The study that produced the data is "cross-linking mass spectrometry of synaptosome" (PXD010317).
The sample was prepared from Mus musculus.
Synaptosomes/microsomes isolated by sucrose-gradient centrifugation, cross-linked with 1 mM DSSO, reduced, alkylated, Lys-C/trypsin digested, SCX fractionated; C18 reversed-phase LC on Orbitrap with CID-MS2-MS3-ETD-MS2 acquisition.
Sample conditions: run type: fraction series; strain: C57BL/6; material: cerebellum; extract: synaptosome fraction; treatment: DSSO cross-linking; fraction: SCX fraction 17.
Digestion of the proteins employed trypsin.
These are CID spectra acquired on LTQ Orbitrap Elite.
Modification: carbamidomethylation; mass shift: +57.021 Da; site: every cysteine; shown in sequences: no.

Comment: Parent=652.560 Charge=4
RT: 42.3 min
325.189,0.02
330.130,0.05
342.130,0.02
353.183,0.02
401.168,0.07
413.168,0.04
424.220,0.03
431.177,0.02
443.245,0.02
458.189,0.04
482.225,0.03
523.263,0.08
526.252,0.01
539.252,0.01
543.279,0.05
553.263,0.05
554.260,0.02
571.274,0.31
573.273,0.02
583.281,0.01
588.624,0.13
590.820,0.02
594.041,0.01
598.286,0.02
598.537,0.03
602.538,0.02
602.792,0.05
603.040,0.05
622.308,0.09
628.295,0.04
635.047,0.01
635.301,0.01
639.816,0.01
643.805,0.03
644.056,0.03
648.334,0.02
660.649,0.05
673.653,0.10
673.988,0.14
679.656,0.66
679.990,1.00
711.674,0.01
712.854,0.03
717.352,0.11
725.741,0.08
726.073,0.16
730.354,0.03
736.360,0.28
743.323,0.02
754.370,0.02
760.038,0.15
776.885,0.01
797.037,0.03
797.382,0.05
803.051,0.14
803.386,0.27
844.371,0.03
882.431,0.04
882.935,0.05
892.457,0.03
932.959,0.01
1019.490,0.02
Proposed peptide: AEEAGIGDTPNQEDQAAGHVTQGRR
Confidence in the match: firm
Lower-ranked matches: -
Mods: none | Theoretical neutral mass: 2606.2069 Da | Intensity explained: 77% | Bonds covered: 12 of 24 | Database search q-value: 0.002 | Protein's organism: Mus musculus | Order not shown by the fragments: A1-E2, P10-N11, Q15-R25
Fragment annotation:
- y19^3 isotope, 679.990
- y19^3, 679.656
- b6, 571.274
- y21^3, 736.360
- y23^3 isotope, 803.386
- y22^3, 760.038
- y23^3, 803.051
- y16^3, 588.624
- y20^3, 717.352
- y17^3, 622.308
- b4, 401.168
- y23^4 2nd isotope, 603.040
- y16^2 isotope, 882.935
- y18^3, 660.649
- b6-18, 553.263
- y23^4 isotope, 602.792
- b3, 330.130
- a6, 543.279
- b5, 458.189
- y16^2, 882.431
- b7, 628.295
- y13^2, 712.854
- b9, 844.371
- y11^2, 590.820
- b8, 743.323
- y23^4, 602.538
- y12^2, 648.334
- y12-17^2, 639.816
- y14^2, 776.885
- y17^2, 932.959